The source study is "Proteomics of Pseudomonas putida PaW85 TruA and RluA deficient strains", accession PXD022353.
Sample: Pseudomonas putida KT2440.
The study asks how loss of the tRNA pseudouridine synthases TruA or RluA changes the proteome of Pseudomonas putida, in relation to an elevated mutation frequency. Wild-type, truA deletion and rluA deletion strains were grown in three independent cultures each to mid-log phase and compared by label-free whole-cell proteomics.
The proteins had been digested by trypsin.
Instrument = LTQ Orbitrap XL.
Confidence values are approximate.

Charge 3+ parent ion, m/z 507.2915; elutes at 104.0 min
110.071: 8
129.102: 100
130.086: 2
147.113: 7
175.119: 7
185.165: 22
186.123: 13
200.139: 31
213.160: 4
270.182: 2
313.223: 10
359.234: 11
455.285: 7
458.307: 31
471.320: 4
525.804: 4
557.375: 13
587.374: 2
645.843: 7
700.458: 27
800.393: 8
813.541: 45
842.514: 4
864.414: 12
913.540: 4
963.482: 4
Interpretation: LVQEHAADVVVLAR 99%
Mods: none; Calculated mass: 1518.8518 Da; Error: +0.6 ppm; Protein match: Formyltetrahydrofolate deformylase (purU-II, Q88N49)
Identified fragments: y1 175.12; y3 359.23; y4 458.31; y5 557.38; y8 842.51; y9 913.54; y10^2 525.80; b2 213.16; b8 864.41; b9 963.48; y12-NH3^2 645.84; a2 185.17; a3 313.22; H immonium 110.07